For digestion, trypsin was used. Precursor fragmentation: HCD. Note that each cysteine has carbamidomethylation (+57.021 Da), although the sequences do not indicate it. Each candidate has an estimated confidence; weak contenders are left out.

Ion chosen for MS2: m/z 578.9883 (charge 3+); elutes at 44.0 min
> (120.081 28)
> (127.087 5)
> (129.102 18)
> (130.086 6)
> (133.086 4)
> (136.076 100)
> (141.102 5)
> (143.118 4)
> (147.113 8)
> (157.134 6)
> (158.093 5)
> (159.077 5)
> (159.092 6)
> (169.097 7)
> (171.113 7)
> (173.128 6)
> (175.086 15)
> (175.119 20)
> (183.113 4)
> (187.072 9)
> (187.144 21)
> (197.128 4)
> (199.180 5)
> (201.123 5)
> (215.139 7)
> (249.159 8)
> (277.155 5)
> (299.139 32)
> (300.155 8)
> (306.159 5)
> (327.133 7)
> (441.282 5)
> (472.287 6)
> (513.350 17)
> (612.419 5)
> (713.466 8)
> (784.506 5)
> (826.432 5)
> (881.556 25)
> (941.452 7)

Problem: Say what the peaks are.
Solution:
y1 175.119
y4 513.350
y5 612.419
y6 713.466
y7 784.506
y8 881.556
y8^2 441.282
b2 327.133
y1-NH3 158.093
a2 299.139
internal PA-CO 141.102
internal IG-CO 143.118
internal GE-CO 159.077
internal PA 169.097
internal IG 171.113
internal TV-CO 173.128
internal TV-H2O 183.113
internal GE 187.072
internal VP 197.128
internal TV 201.123
internal YI-CO 249.159
internal YI 277.155
internal IGE 300.155
imm Y 136.076

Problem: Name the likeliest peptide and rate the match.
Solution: YYIGEIDPATVPLKR - 99%

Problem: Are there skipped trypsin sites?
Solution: Uncut after K14; total 1.

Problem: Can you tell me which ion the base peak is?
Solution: m/z: 136.076 | Ion: imm Y | Description: the immonium ion of tyrosine

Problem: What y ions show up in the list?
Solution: y1, y4, y5, y6, y7 and y8.